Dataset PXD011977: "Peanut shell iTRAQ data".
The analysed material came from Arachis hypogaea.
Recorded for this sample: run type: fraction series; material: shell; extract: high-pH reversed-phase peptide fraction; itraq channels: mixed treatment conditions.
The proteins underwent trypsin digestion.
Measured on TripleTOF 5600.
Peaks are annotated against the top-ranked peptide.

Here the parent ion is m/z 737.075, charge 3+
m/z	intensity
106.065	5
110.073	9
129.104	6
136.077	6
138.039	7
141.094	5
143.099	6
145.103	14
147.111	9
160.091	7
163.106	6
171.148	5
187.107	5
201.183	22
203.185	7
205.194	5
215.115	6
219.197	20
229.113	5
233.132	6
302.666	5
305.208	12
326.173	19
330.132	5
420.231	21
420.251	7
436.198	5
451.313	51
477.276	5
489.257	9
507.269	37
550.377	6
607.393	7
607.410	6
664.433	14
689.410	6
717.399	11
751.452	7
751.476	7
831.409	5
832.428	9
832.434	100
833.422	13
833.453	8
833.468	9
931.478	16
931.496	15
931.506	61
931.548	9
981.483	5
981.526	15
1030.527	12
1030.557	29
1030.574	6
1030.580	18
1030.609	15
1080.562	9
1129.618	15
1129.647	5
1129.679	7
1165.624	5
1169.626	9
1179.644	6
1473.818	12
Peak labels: {"y1 +K(itraq8)": 451.31, "y2 +V": 550.38, "y3 +G": 607.41, "y4 +G": 664.43, "y5 +S": 751.45, "y7 +N(deam)D": 981.53, "y8 +V": 1080.56, "y9 +V": 1179.64, "y11++ +VV": 689.41, "b2 +(itraq8)-DS": 507.27, "b4 +PL": 717.40, "b5 +D": 832.43, "b6 +V": 931.51, "b7 +V": 1030.57, "b8 +V": 1129.65, "b2-H2O": 489.26, "int. PLD": 326.17, "int. VN(deam)D": 330.13}
Interpretation: (itraq8)-DSPLDVVVVN(deam)DSGGVK(itraq8)
Confidence: 95%
Formula: C82[13C]14H161N23[15N]2O33
Share of listed intensity explained: 46%
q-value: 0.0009